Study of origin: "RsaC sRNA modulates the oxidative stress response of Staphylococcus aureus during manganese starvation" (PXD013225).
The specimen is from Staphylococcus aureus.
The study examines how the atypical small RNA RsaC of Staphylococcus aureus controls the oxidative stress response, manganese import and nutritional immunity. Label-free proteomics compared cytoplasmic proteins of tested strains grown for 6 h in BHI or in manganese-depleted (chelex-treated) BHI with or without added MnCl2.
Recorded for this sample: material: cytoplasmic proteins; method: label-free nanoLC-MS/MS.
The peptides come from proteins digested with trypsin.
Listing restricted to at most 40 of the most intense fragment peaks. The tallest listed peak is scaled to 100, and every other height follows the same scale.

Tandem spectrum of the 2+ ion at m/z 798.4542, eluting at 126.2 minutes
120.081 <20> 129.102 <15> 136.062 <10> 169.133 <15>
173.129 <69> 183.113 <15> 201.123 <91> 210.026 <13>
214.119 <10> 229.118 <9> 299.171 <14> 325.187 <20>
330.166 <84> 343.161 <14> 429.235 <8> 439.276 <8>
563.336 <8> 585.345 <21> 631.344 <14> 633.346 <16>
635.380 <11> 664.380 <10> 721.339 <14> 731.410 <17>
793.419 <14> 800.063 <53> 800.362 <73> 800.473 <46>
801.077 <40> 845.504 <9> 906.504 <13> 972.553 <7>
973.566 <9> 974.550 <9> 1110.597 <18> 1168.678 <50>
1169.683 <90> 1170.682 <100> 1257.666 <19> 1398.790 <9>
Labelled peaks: 129.102 -> y1-H2O, 173.129 -> a2, 183.113 -> b2-H2O, 201.123 -> b2, 299.171 -> int(AVGA), 325.187 -> int(PVQ), 330.166 -> b3, 429.235 -> b4, 631.344 -> y7
Peptide call: TVEVPVQLVGEAVGAK 0.90
Calculated mass: 1594.8930 Da
Share of listed intensity explained: 30%
Cleavages seen: 4 of 15
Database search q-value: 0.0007
Protein: Large ribosomal subunit protein bL25 (rplY, Q99WA2)
Taxon: Staphylococcus aureus
Precursor neutral mass: 1594.894 Da
Residues whose order the peaks leave open: T1-V2, P5-V9, G10-K16